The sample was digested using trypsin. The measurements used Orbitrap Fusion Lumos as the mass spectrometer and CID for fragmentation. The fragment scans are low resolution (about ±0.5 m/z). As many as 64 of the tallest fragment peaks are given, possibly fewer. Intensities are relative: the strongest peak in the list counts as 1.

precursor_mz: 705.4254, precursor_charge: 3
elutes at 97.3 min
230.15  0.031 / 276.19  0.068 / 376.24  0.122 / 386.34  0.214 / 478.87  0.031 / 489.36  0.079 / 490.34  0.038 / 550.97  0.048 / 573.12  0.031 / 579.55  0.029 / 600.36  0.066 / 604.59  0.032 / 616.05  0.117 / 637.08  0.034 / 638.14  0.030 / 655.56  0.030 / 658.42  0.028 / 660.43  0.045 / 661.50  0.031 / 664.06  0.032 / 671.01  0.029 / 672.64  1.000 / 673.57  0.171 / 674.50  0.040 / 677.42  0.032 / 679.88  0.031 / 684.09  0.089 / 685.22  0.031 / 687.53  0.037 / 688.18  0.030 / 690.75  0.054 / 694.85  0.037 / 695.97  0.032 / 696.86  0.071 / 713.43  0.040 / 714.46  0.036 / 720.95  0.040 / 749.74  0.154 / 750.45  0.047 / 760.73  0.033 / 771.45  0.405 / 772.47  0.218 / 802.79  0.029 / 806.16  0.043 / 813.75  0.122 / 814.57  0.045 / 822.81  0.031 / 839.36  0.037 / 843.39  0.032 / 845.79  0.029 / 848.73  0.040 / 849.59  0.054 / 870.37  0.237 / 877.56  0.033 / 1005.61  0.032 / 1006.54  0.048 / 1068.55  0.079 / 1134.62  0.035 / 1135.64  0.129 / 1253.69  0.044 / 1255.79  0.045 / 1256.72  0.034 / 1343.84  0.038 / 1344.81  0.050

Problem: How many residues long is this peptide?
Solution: The peptide has 14 residues.

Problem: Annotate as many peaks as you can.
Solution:
* 376.24 = y1
* 386.34 = y5++
* 489.36 = y2
* 600.36 = y3-NH3
* 616.05 = b8++
* 672.64 = b9++
* 720.95 = b10++
* 749.74 = b11++
* 771.45 = y5
* 772.47 = y5 M+1
* 813.75 = b12++ or y12-H2O++
* 870.37 = b13++
* 1255.79 = y9
* 1256.72 = y9 M+1
* 1343.84 = b9

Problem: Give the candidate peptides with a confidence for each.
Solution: LK[TMT6plex]PQYLEELPGQLK[TMT6plex]
How sure: 99%
Other possibilities: nothing close

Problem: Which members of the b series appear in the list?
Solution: b8, b9, b10, b11 and b13.